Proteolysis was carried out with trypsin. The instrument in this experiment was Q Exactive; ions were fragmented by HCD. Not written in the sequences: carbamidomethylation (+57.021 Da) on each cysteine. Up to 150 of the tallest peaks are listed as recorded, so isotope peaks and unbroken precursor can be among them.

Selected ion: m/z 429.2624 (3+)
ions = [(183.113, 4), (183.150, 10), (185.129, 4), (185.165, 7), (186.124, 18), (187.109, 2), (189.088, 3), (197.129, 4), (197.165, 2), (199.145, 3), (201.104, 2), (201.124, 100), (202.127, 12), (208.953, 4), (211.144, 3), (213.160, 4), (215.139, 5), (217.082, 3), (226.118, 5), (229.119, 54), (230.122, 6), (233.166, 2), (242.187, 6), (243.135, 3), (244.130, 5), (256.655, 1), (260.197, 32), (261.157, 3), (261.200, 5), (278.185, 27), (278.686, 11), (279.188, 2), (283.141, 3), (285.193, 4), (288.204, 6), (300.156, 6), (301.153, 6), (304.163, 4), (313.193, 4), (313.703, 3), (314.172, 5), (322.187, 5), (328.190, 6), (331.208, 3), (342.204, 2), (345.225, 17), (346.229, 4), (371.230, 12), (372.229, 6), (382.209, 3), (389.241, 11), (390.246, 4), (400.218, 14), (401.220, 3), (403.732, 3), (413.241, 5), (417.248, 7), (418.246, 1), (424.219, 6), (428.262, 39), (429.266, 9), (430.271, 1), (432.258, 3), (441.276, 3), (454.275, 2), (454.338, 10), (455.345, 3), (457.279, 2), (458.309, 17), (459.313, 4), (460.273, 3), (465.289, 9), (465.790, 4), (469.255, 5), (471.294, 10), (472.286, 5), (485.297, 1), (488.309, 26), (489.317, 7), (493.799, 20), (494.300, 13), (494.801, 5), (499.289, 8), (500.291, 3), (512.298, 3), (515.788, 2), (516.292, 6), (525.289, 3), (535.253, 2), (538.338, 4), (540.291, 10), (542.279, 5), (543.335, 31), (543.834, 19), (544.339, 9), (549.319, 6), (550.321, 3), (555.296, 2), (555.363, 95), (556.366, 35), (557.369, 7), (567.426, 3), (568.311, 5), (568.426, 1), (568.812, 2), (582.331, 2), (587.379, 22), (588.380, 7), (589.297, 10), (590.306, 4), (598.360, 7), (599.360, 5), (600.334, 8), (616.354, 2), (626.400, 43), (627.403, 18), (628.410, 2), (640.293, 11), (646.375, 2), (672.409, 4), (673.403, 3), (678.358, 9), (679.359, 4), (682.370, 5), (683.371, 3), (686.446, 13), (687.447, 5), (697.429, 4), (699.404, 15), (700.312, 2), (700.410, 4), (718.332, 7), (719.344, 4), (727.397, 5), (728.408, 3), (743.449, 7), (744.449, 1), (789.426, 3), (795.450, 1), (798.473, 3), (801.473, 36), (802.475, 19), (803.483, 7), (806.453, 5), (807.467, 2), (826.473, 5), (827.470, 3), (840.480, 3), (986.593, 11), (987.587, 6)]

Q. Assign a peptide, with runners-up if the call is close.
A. SLVGKDVVVELK (prob. 99%)

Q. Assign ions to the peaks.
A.
183.11	b2-H2O+
201.12	b2+
202.13	b2+ isotope
242.19	y2-H2O+
260.20	y2+
261.20	y2+ isotope
285.19	int VGK
301.15	int GKD
314.17	int DVV
328.19	int VVE
342.20	int VEL
371.23	y3-H2O+
389.24	y3+
390.25	y3+ isotope
400.22	int VGKD
401.22	int VGKD isotope
413.24	int DVVV
429.27	precursor+++
465.29	y8++
465.79	y8++ isotope
488.31	y4+
489.32	y4+ isotope
493.80	y9++
494.30	y9++ isotope
494.80	y9++ 2nd isotope
543.34	y10++
543.83	y10++ isotope
544.34	y10++ 2nd isotope
582.33	b6-H2O+
587.38	y5+
588.38	y5+ isotope
600.33	b6+
686.45	y6+
687.45	y6+ isotope
699.40	b7+
700.41	b7+ isotope
798.47	b8+
801.47	y7+
802.48	y7+ isotope
803.48	y7+ 2nd isotope
986.59	y9+

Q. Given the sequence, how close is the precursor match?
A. theoretical_mz=429.2624; error=+0.1 ppm.